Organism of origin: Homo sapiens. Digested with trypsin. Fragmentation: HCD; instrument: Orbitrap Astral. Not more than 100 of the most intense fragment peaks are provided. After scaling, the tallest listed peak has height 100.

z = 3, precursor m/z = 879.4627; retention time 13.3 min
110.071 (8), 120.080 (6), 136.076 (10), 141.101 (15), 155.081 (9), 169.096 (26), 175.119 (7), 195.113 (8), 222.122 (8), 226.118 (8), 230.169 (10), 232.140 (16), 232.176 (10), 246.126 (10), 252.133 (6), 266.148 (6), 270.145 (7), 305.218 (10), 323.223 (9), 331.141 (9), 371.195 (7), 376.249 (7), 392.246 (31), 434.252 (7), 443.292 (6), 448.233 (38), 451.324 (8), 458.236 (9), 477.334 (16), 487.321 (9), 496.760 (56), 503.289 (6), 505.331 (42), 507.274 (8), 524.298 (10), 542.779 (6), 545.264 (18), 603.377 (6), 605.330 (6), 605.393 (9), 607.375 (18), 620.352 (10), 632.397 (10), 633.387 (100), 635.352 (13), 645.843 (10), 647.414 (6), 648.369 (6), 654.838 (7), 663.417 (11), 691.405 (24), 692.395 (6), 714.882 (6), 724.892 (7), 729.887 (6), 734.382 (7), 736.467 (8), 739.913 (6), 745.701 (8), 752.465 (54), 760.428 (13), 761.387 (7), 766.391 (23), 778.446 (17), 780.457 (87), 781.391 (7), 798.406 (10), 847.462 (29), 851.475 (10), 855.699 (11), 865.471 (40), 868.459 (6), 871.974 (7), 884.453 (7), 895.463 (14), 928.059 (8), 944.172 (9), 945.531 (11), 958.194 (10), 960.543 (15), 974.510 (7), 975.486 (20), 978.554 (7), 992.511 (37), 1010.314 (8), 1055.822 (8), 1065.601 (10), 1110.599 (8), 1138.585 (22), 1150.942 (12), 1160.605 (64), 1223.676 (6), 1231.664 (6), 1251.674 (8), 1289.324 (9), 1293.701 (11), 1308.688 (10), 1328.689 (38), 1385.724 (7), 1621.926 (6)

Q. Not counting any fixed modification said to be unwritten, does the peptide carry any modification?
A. Yes, it bears a TMTpro tag on the N-terminus and carbamidomethylation on C7.

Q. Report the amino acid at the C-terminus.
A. R = arginine.

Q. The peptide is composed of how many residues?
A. 23 residues.

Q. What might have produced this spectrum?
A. (tmtpro)-SLWSSLC(cam)LGPAPAPPGPVSPEGR
ID confidence: secure, 99%
Also possible: n/a

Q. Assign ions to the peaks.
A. 1160.605 y12+, 496.760 y10++, 505.331 b2+, 865.471 b5+, 448.233 y9++, 1328.689 y14+, 992.511 y10+, 392.246 b1+, 847.462 b5-H2O+, 169.096 int(PA), 691.405 b3+, 1138.585 b7+, 975.486 y10-NH3+, 545.264 y5+, 778.446 b4+, 232.140 y2+, 477.334 a2+, 141.101 int(PA-CO), 960.543 b6-H2O+, 895.463 y9+, 760.428 b4-H2O+, 663.417 a3+, 1308.688 b9+, 798.406 y8+, 458.236 y4+, 155.081 int(GP), 487.321 b2-H2O+, 331.141 int(C(cam)LG), 1251.674 b8+, 226.118 int(GPA), 195.113 int(PP), 1385.724 y15+, 978.554 b6+, 974.510 y10-H2O+, 781.391 y8-NH3+, 371.195 y7++, 175.119 y1+, 252.133 int(PPG), 266.148 int(PAP), 1223.676 a8+

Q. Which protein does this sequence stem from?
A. ADP-dependent glucokinase (ADPGK, Q9BRR6), residues 34 to 56.

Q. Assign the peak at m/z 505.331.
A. The peak at m/z 505.331 is the ion b2+, which here means the first 2 residues (SL), charge 1+.

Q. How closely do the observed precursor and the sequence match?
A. Referenced to the computed m/z of 879.4657, the error is -3.4 ppm.